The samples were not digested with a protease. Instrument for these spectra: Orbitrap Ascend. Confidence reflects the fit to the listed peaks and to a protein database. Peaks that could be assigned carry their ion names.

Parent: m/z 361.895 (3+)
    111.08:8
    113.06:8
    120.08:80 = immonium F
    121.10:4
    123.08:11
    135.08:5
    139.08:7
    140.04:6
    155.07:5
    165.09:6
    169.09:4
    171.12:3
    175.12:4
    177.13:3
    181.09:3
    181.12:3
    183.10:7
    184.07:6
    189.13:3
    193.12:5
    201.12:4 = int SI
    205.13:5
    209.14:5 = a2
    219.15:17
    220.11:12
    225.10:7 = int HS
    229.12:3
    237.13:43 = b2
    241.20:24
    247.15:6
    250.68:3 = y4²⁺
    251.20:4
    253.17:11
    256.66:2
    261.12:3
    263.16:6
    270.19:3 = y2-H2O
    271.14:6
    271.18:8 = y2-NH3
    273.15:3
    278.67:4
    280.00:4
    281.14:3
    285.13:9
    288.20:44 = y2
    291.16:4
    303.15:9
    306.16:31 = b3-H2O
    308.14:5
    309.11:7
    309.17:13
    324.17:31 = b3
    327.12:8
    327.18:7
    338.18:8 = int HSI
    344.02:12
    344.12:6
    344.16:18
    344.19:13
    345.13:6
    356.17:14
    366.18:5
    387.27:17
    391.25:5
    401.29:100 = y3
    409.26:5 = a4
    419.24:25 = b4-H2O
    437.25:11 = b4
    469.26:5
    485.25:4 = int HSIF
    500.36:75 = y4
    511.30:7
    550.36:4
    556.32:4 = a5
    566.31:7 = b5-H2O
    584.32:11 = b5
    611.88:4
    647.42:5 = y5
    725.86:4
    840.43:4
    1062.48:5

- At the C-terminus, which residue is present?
  L/I = leucine or isoleucine.

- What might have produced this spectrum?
  - VHSIFVLRL (0.99)

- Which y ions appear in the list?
  y2, y3, y4 and y5.

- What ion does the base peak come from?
  At m/z 401.29: y3, corresponding to the last 3 residues (LRL), charge 1+.